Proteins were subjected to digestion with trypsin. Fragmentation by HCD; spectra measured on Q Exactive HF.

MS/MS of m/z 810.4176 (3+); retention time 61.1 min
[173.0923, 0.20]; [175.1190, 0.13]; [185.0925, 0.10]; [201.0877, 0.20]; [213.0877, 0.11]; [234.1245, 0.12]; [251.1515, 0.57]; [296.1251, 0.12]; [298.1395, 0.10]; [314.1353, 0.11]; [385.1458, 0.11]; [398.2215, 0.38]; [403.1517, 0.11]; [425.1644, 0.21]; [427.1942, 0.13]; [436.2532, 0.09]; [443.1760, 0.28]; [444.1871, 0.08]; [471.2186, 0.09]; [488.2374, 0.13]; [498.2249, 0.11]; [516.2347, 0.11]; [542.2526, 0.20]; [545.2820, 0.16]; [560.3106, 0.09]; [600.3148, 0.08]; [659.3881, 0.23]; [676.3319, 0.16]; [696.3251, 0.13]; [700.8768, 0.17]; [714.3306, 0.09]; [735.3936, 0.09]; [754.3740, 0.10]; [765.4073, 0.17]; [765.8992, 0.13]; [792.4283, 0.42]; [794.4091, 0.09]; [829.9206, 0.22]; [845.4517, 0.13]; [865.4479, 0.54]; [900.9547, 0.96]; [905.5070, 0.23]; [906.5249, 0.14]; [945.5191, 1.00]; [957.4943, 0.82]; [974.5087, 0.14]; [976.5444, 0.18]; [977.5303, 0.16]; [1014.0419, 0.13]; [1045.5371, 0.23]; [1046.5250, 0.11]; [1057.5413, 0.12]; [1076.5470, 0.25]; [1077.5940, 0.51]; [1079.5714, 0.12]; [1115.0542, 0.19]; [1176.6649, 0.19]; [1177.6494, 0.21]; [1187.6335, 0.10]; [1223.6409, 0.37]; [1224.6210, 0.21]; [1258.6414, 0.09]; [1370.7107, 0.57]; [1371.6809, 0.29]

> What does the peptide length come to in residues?
Its length is 24 residues.

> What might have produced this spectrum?
AEDSLLAAEEAAAK[+14.0157]AEADVASLNR, fairly confident, 85%

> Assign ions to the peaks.
y1 (175.1190) | y5 (560.3106) | y6 (659.3881) | y8 (845.4517) | y9 (974.5087) | y10 (1045.5371) | y11 (1187.6335) | y14++ (700.8768) | y15++ (765.4073) | y16++ (829.9206) | y17++ (865.4479) | y18++ (900.9547) | y19++ (957.4943) | y20++ (1014.0419) | y21++ (1057.5413) | y22++ (1115.0542) | b2 (201.0877) | b4 (403.1517) | b5 (516.2347) | b5-H2O (498.2249) | a2 (173.0923) | a5 (488.2374)

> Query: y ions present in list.
y1, y5, y6, y8, y9, y10, y11, y14, y15, y16, y17, y18, y19, y20, y21 and y22.

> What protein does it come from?
Isoform 6 of Tropomyosin alpha-1 chain (TPM1, P09493-6), residues 67 to 90.